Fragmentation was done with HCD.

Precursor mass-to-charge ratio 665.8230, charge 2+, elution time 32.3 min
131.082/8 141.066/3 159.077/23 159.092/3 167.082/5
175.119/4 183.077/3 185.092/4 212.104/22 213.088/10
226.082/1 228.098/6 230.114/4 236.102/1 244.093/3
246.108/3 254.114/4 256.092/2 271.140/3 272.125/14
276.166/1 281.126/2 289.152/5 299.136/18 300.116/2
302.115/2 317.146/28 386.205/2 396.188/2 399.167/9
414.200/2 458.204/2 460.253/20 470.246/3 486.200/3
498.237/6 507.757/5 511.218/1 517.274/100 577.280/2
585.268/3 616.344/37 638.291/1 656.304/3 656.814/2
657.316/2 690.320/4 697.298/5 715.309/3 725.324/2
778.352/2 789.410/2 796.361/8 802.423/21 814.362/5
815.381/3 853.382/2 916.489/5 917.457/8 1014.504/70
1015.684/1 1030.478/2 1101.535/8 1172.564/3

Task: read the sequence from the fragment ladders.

Charge 2+ and m/z 665.8230 put the neutral mass of the precursor at 1329.631 Da.

The y-ion series, read from the C-terminus, with a start of 19.018 (water plus a proton):
y1 175.119: +156.101 = R
y2 276.166: +101.047 = T
y4 460.253: +184.087 = a gap (could be P + S, in either order)
y5 517.274: +57.021 = G
y6 616.344: +99.070 = V
y7 802.423: +186.079 = W
y8 917.457: +115.034 = D
y9 1014.504: +97.047 = P
y10 1101.535: +87.031 = S
y11 1172.564: +71.029 = A
Last y -> MH+ (whole peptide): 158.07 = a gap (could be A + S, or G + T, in either order)

b series, reading in from the N-terminus, initial value a proton (1.007):
b2 159.077: +158.070 = a gap (could be A + S, or G + T, in either order)
b3 230.114: +71.037 = A
b4 317.146: +87.032 = S
b5 414.200: +97.054 = P
b7 715.309: +301.109 = a gap (could be D + W, in either order)

Combined: [158.070 Da]ASPDWVG[184.087 Da]TR. These steps give only the mass of each gap.

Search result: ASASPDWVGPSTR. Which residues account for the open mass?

158.070 Da is AS, whose residues add up to 158.069.
184.087 Da is PS, whose residues add up to 184.085.
Its calculated mass is 1329.631 Da, and the precursor gives 1329.631.

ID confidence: confident
Assignments: a2 = 131.082 | b2-H2O = 141.066 | b2 = 159.077 | immonium W = 159.092 | internal SP-H2O = 167.082 | y1 = 175.119 | internal SP = 185.092 | b3-H2O = 212.104 | internal PD = 213.088 | internal SAS-H2O = 228.098 | b3 = 230.114 | internal SAS = 246.108 | y2 = 276.166 | a4 = 289.152 | b4-H2O = 299.136 | internal DW = 302.115 | b4 = 317.146 | a5 = 386.205 | b5-H2O = 396.188 | internal PDW = 399.167 | b5 = 414.200 | internal DWVG = 458.204 | y4 = 460.253 | internal SPDW = 486.200 | internal PDWV = 498.237 | y9++ = 507.757 | b6-H2O = 511.218 | y5 = 517.274 | y6 = 616.344 | precursor-H2O++ = 656.814 | precursor-NH3++ = 657.316 | b7-H2O = 697.298 | b7 = 715.309 | b8-H2O = 796.361 | y7 = 802.423 | b9-H2O = 853.382 | y8 = 917.457 | y9 = 1014.504 | y10 = 1101.535 | y11 = 1172.564